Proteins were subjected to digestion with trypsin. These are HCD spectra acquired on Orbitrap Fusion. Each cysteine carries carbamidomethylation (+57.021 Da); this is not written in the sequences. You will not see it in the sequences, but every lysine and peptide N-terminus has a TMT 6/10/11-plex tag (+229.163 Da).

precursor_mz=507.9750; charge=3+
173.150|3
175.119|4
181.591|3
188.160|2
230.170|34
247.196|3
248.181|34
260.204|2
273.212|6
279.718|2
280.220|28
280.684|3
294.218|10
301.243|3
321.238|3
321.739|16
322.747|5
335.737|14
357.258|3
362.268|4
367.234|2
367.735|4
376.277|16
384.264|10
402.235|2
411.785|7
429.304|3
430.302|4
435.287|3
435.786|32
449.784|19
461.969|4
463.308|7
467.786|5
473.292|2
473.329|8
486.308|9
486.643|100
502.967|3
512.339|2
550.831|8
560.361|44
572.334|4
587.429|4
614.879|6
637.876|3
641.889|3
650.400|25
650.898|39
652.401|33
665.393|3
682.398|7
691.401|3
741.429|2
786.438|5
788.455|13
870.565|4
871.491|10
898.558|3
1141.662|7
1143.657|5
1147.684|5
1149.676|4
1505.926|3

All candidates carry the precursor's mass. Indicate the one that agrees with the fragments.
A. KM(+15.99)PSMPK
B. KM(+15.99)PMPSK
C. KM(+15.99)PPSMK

Candidate B, KM(+15.99)PMPSK.

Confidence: very strong
Peak labels: y1 (376.277) | y2 (463.308) | y3 (560.361) | y3++ (280.684) | y4 (691.401) | y5 (788.455) | b1 (587.429) | b1++ (294.218) | b2++ (367.735) | y6-CH4SO (871.491) | b4-CH4SO (898.558) | prec-CH4SO+++ (486.643) | intact tag (230.170)